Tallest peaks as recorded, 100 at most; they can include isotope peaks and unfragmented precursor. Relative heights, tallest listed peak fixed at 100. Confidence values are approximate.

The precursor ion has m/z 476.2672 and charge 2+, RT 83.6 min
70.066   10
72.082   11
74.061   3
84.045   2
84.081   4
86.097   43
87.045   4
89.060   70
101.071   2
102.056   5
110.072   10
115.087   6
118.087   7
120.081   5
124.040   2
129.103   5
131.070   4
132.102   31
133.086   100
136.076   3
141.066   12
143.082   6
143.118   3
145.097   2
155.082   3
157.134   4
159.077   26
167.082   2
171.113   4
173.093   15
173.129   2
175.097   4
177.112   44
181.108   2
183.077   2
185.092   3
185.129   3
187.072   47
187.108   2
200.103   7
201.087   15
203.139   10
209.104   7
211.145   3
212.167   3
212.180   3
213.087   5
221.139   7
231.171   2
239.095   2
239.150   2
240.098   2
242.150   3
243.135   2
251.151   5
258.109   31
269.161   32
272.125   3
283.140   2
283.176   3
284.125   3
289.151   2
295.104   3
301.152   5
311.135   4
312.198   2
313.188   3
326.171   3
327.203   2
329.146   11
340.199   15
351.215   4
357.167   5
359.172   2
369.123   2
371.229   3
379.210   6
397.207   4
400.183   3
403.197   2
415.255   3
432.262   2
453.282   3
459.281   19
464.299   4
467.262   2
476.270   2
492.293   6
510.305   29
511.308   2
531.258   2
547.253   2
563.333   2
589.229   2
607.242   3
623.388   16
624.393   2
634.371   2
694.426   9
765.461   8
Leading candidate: GEAALGIAHL (high)
Modifications: none
Elemental formula: C42H70N12O13
Calculated monoisotopic mass: 950.5185 Da
Precursor mass error: +1.4 ppm
Bonds covered: 8 of 9
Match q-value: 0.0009
Taxon: Homo sapiens
Observed mass: 950.520 Da
Residues whose order the peaks leave open: G1-E2
Assignments: y1 132.102 | y2 269.161 | y3 340.199 | y4 453.282 | y5 510.305 | y6 623.388 | y6(2+) 312.198 | y7 694.426 | y8 765.461 | b2 187.072 | b3 258.109 | b4 329.146 | y2-H2O 251.151 | b4-H2O 311.135 | a2 159.077 | a4 301.152 | precursor-H2O(2+) 467.262 | precursor(2+) 476.270 | int ALG 242.150 | int EAA 272.125 | int AALG 313.188 | int GIAH 379.210 | imm(E-H2O) 84.045 | imm(L/I) 86.097 | imm(E) 102.056 | imm(H) 110.072 | y5 13C 511.308 | y6 13C 624.393

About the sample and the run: The biological material was derived from Homo sapiens. The peptides were analyzed without enzymatic digestion. Precursors were fragmented using HCD; instrument: Q Exactive HF.